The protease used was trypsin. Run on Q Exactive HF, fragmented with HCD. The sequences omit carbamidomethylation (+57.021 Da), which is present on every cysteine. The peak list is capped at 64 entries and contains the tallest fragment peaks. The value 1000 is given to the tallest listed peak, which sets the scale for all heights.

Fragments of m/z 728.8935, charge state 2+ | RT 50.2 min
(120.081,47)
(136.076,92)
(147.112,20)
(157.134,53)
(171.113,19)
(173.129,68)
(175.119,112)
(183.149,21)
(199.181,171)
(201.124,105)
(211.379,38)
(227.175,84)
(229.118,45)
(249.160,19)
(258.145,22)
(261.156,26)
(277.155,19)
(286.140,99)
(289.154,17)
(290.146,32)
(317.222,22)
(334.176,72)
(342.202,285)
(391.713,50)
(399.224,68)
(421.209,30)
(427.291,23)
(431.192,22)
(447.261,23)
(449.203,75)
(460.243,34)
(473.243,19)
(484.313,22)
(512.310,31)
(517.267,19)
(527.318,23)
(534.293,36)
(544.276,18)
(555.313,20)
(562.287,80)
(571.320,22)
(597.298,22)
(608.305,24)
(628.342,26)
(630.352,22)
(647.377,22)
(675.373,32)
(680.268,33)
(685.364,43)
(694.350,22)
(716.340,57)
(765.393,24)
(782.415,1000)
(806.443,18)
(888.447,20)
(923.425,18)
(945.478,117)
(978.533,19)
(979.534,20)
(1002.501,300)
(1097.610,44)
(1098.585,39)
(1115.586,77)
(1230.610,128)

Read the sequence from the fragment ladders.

Since the precursor at m/z 728.8935 has charge 2+, its neutral mass is 1455.772 Da.

The y ladder begins at 19.018 (water plus a proton) and is read from the C-terminus:
y1 175.119: +156.101 = R
y2 290.146: +115.027 = D
y? 571.320: +281.174 = residues left unassigned
y? 628.342: +57.022 = G
y? 685.364: +57.022 = G
y? 782.415: +97.051 = P
y? 945.478: +163.063 = Y
y? 1002.501: +57.023 = G
y? 1115.586: +113.085 = L/I
y? 1230.610: +115.024 = D
The last y ion falls 226.17 short of MH+, which corresponds to a mass that would fit L/I + L/I

b ions in order from the N-terminus, measured from a proton (1.007):
b2 227.175: +226.168 = a mass that would fit L/I + L/I
b3 342.202: +115.027 = D
b5 512.310: +170.108 = a gap consistent with A + V, or G + L/I
b6 675.373: +163.063 = Y

These singly charged ions give only part of the sequence: [gap 226.168]DLGYPGG[gap 281.174]DR. L is written for L/I.

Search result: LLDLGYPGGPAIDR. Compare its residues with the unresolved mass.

Gap 226.168 -> LL (226.168)
Gap 281.174 -> PAI (281.174)
Whole peptide: calculated 1455.772 Da, measured 1455.772.

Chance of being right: 0.99
Ions assigned:
* 136.076 = Imm-Y
* 171.113 = internal-LG
* 175.119 = y1
* 199.181 = a2
* 201.124 = internal-LD-CO
* 227.175 = b2
* 229.118 = internal-LD
* 286.140 = internal-DLG
* 290.146 = y2
* 334.176 = y7-H2O^2
* 342.202 = b3
* 391.713 = y8^2
* 399.224 = internal-LDLG
* 449.203 = internal-DLGY
* 473.243 = y9^2
* 484.313 = a5
* 512.310 = b5
* 571.320 = y5
* 628.342 = y6
* 647.377 = a6
* 675.373 = b6
* 685.364 = y7
* 765.393 = y8-NH3
* 782.415 = y8
* 945.478 = y9
* 1002.501 = y10
* 1115.586 = y11
* 1230.610 = y12